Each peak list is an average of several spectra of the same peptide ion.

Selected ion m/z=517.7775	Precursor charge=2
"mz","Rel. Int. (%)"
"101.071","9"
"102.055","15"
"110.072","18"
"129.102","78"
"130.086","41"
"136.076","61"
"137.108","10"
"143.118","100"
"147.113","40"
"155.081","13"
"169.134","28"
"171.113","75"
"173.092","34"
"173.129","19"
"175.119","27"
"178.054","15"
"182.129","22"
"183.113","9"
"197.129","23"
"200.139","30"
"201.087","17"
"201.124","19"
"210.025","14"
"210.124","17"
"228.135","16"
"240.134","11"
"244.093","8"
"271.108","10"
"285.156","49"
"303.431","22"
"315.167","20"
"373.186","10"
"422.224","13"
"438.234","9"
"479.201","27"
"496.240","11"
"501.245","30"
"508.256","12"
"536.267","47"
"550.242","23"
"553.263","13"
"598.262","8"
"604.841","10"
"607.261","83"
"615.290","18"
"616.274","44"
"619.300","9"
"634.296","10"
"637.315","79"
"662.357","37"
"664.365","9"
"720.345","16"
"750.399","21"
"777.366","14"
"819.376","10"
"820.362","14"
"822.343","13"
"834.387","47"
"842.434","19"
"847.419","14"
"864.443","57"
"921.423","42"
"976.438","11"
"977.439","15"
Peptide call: AVNLTGGTSSK
Confidence in the match: 0.99
Mods: none
Molecular formula: C42H75N13O17
Calculated monoisotopic mass: 1033.5404 Da
Matched intensity: 37%
Protein match: Colicin I receptor (cirA, P17315)
Species: Escherichia coli
Stretches of unproven order: A1-V2, T8-S10
Peak identities: 143.118: a2; 637.315: y7; 129.102: y1-H2O; 171.113: b2; 864.443: y9; 285.156: b3; 536.267: y6; 130.086: y1-NH3; 147.113: y1; 750.399: y8; 847.419: y9-NH3; 422.224: y4; 619.300: y7-H2O

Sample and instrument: The sample was prepared from Escherichia coli. Acquired with HCD fragmentation.